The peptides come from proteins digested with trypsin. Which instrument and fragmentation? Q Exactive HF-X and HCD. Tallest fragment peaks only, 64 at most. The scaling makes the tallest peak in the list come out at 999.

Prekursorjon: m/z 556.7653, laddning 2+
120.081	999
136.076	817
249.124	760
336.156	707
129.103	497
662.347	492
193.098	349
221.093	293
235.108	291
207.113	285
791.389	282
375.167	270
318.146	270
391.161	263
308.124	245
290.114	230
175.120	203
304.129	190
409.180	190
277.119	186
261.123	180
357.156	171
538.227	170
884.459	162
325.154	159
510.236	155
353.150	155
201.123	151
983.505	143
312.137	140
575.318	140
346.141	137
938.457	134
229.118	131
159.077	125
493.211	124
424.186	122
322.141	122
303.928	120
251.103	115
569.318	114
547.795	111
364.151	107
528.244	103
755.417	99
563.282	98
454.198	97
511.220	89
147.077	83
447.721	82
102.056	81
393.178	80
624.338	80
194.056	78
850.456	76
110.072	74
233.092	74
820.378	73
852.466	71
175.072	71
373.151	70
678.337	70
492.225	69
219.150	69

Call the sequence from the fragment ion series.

The neutral mass is 1111.516 Da for the 2+ precursor at m/z 556.7653.

Reading the y ions from the C-terminus, with water plus a proton (19.018) as the start:
y1 175.120: +156.102 = R
y(n) 575.318: +400.198 = an open gap
y(n) 662.347: +87.029 = S
y(n) 791.389: +129.042 = E
y(n) 938.457: +147.068 = F
Subtract the last y ion from the whole peptide (MH+): 174.07 = a gap consistent with S + S

b series (read from the N-terminus; start 1.007, a proton):
b2 175.072: +174.065 = a gap consistent with S + S
b3 322.141: +147.069 = F

What the steps support is {174.065}FES{400.198}R; they leave the rest open.

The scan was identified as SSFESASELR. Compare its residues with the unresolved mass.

SS weighs 174.064, for the gap of 174.065.
ASEL weighs 400.196, for the gap of 400.198.
The whole peptide comes to 1111.515 Da, against 1111.516 measured.

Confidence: 99%
Fragment assignments: 175.12 -> y1, 575.32 -> y5, 662.35 -> y6, 791.39 -> y7, 938.46 -> y8, 175.07 -> b2, 322.14 -> b3, 304.13 -> b3-18, 147.08 -> a2, 346.14 -> int(SFE-18), 364.15 -> int(SFE), 102.06 -> immonium E, 120.08 -> immonium F